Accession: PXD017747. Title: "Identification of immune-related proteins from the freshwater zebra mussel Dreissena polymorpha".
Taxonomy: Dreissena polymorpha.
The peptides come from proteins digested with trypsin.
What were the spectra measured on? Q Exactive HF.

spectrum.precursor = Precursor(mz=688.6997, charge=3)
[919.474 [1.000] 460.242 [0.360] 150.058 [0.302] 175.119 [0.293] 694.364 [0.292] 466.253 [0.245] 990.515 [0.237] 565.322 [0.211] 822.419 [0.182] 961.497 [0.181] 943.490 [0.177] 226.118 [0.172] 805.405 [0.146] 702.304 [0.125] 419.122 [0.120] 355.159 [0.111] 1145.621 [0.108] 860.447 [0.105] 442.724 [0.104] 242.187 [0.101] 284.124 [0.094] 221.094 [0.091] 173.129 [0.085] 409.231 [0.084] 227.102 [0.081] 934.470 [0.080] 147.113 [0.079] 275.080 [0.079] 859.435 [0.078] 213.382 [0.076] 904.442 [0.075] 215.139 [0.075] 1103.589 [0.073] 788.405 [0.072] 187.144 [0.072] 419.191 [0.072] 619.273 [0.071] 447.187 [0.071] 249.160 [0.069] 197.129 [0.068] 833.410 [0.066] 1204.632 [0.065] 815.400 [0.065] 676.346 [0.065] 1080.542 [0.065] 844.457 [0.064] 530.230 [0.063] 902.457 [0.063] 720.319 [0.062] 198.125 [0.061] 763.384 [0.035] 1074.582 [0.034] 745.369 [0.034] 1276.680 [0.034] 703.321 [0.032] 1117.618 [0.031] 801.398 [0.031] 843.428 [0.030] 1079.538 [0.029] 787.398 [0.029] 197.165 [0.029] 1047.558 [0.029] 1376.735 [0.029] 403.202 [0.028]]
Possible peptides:
* KIPEGYTATLAPQEVGPHR	0.99
PTMs: none
Chemical formula: C92H146N26O28
Explained intensity: 67%
Bonds covered: 12 of 18
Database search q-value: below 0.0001
Taxon: Dreissena polymorpha
Neutral mass: 2063.077 Da
Order taken from the database: K1-I2, P3-Y6, T7-A8, P17-H18
Interpreted peaks:
[919.474 [1.000][y8+] 460.242 [0.360][y8++] 150.058 [0.302][n/a] 175.119 [0.293][y1+] 694.364 [0.292][y6+] 466.253 [0.245][y4+] 990.515 [0.237][y9+] 565.322 [0.211][y5+] 822.419 [0.182][y7+] 961.497 [0.181][b9+] 943.490 [0.177][b9-H2O+] 226.118 [0.172][internal PQ] 805.405 [0.146][n/a] 702.304 [0.125][n/a] 419.122 [0.120][n/a] 355.159 [0.111][internal PQE] 1145.621 [0.108][b11+] 860.447 [0.105][b8+] 442.724 [0.104][n/a] 242.187 [0.101][b2+] 284.124 [0.094][internal PEG] 221.094 [0.091][internal GY] 173.129 [0.085][n/a] 409.231 [0.084][y3+] 227.102 [0.081][internal PE] 934.470 [0.080][n/a] 147.113 [0.079][n/a] 275.080 [0.079][n/a] 859.435 [0.078][n/a] 213.382 [0.076][n/a] 904.442 [0.075][n/a] 215.139 [0.075][internal TL] 1103.589 [0.073][y10+] 788.405 [0.072][n/a] 187.144 [0.072][internal TL-CO] 419.191 [0.072][n/a] 619.273 [0.071][internal PEGYTA] 447.187 [0.071][internal PEGY] 249.160 [0.069][n/a] 197.129 [0.068][internal TL-H2O] 833.410 [0.066][n/a] 1204.632 [0.065][n/a] 815.400 [0.065][n/a] 676.346 [0.065][n/a] 1080.542 [0.065][n/a] 844.457 [0.064][n/a] 530.230 [0.063][n/a] 902.457 [0.063][y8-NH3+] 720.319 [0.062][n/a] 198.125 [0.061][internal PQ-CO] 763.384 [0.035][n/a] 1074.582 [0.034][b10+] 745.369 [0.034][n/a] 1276.680 [0.034][n/a] 703.321 [0.032][n/a] 1117.618 [0.031][n/a] 801.398 [0.031][n/a] 843.428 [0.030][b8-NH3+] 1079.538 [0.029][n/a] 787.398 [0.029][n/a] 197.165 [0.029][n/a] 1047.558 [0.029][n/a] 1376.735 [0.029][y13+] 403.202 [0.028][y7-NH3++]]